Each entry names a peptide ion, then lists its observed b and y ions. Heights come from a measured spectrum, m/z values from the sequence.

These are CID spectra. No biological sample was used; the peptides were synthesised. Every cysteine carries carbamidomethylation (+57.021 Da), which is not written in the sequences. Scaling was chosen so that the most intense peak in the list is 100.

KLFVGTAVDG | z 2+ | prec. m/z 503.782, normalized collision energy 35
191.066	37	y2
242.186	6	b2
290.135	6	y3
359.218	3	b7(2+)
361.172	10	y4
389.255	23	b3
408.753	14	b8(2+)
462.219	3	y5
466.266	100	b9(2+)
488.323	49	b4
519.241	19	y6
545.345	4	b5
618.309	16	y7
646.392	17	b6
717.429	19	b7
765.378	5	y8
816.498	94	b8
878.462	1	y9

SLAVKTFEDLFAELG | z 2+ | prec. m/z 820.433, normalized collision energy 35
272.160	6	b3
318.166	2	y3
371.229	7	b4
374.224	6	b7(2+)
496.258	4	b9(2+)
499.324	9	b5
536.271	22	y5
600.372	9	b6
626.335	4	b11(2+)
635.322	7	y11(2+)
649.356	9	y6
661.853	15	b12(2+)
684.856	57	y12(2+)
726.374	85	b13(2+)
747.440	31	b7
764.383	31	y7
776.917	94	y14(2+)
782.917	100	b14(2+)
876.483	11	b8
893.425	4	y8
991.509	2	b9
1040.494	4	y9
1104.594	48	b10
1141.541	6	y10
1251.662	15	b11
1269.636	9	y11
1322.699	15	b12
1368.705	2	y12
1451.742	9	b13

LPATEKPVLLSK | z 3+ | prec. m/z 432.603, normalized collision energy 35
211.144	4	b2
328.721	11	y6(2+)
418.747	2	b8(2+)
460.313	2	y4
507.813	4	y9(2+)
512.271	2	b5
543.332	48	y10(2+)
591.858	100	y11(2+)
640.366	2	b6
656.434	5	y6